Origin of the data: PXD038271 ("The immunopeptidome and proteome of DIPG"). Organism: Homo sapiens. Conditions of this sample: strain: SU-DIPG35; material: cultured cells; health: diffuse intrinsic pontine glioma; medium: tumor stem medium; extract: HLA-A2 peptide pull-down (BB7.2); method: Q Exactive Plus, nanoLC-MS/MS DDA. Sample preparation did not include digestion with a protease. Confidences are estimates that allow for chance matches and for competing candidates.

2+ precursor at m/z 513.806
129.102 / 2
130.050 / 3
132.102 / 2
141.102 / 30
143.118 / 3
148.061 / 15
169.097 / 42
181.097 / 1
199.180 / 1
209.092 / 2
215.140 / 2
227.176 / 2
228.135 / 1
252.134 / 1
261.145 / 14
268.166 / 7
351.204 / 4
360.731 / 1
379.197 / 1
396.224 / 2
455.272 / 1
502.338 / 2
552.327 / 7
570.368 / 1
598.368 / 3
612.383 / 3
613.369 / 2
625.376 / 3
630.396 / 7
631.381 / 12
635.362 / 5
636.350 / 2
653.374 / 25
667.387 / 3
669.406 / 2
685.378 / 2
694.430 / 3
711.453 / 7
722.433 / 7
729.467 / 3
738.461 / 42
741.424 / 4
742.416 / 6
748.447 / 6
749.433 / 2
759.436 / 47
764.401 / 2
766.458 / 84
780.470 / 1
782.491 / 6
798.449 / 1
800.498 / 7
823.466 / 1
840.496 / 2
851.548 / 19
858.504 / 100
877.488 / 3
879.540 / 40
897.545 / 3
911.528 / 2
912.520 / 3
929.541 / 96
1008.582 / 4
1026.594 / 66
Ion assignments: y1 at 148.061; y2 at 261.145; y5 at 631.381; y6 at 759.436; y7 at 858.504; y8 at 929.541; b2 at 169.097; b3 at 268.166; b4 at 396.224; b5 at 552.327; b6 at 653.374; b7 at 766.458; b8 at 879.540; y1-H2O at 130.050; y5-H2O at 613.369; y6-H2O at 741.424; y6-NH3 at 742.416; y7-H2O at 840.496; y8-H2O at 911.528; y8-NH3 at 912.520; b4-NH3 at 379.197; b6-H2O at 635.362; b6-NH3 at 636.350; b7-H2O at 748.447; b7-NH3 at 749.433; a2 at 141.102; a6 at 625.376; a7 at 738.461; a8 at 851.548; parent at 1026.594; int. LL-CO at 199.180; int. TL at 215.140; int. LL at 227.176; int. VQ at 228.135; int. AVQR at 455.272
Hits:
1. PAVQRTLLE - 0.99
PTMs: none
Formula: C45H79N13O14
Monoisotopic mass: 1025.5869 Da
Bond coverage: 8 of 8
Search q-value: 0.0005
Protein: CD99 antigen (CD99, P14209)
Taxon: Homo sapiens
Measured neutral mass: 1025.597 Da
Residues whose order the peaks leave open: none